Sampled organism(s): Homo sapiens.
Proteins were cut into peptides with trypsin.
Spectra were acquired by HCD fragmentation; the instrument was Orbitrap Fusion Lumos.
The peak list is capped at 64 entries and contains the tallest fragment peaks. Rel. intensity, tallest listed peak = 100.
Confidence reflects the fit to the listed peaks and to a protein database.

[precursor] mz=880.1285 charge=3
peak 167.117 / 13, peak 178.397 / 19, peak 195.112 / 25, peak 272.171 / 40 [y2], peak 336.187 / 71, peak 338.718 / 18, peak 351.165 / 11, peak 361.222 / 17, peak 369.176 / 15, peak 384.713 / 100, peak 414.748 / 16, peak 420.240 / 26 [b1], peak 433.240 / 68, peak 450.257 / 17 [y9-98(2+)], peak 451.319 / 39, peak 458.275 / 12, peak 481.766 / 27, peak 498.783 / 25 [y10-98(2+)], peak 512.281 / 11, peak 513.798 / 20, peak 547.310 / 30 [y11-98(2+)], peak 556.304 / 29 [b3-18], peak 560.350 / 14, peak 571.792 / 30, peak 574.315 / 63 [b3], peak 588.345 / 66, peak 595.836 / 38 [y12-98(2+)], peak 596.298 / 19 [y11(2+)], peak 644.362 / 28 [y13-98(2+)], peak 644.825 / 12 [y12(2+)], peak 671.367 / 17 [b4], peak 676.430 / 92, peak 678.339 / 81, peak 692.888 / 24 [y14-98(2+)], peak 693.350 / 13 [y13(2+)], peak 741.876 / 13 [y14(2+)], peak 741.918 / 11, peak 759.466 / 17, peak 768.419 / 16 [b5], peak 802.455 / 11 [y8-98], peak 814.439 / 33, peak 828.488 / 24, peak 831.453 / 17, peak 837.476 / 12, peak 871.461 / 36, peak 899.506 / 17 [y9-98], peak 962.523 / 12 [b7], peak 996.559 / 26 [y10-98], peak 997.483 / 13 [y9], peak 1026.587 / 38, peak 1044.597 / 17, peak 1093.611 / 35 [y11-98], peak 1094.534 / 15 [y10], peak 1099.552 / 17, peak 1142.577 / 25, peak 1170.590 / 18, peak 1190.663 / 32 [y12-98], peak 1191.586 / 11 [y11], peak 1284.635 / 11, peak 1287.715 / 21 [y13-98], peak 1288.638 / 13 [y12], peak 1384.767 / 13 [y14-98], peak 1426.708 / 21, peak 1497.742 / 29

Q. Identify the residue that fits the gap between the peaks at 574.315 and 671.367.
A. Observed 97.052, residue mass 97.053, matched to proline (P).

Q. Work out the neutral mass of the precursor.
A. By the relation M = (m/z − 1.00728) × 3, M is 2637.364 Da.

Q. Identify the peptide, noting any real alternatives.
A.
* (tmtpro)-DPGPPPPPPPPPPPPPPPGLS(ph)PR (0.99)